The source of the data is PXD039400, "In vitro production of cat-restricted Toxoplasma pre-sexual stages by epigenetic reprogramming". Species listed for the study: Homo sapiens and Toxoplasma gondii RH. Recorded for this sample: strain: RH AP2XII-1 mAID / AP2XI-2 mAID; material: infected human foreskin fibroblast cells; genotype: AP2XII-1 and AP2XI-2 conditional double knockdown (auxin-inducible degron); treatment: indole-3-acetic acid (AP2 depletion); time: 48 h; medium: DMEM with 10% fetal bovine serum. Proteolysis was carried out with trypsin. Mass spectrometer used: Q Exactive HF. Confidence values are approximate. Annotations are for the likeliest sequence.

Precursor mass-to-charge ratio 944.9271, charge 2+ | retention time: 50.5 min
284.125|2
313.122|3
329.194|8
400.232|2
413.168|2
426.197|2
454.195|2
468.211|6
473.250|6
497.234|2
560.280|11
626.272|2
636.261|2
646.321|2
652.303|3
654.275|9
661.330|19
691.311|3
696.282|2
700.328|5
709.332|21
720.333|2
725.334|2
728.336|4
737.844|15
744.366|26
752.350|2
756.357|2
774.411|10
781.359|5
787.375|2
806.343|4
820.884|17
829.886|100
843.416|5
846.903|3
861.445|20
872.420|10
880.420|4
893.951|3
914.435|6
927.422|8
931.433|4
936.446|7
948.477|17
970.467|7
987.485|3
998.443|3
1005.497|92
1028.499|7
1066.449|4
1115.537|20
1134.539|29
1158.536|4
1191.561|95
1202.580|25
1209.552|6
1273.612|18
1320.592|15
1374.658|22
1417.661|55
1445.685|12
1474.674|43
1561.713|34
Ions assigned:
329.194,y3
473.250,y5
560.280,y6
661.330,y7
774.411,y8
861.445,y9
948.477,y10
1005.497,y11
1134.539,y12
1191.561,y13
1417.661,y15
709.332,y15++
1474.674,y16
737.844,y16++
1561.713,y17
781.359,y17++
829.886,y18++
987.485,y11-H2O
700.328,y15-H2O++
820.884,y18-H2O++
454.195,b5-H2O
284.125,int GPE
413.168,int PEGE
468.211,int PSGPE
Likeliest peptide: ETPSGPEGEGSSLTSGSPGR 90%
Theoretical neutral mass: 1887.8446 Da
Mass error: -2.6 ppm
Cleavages seen: 14 of 19
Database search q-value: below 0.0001
Observed mass: 1887.840 Da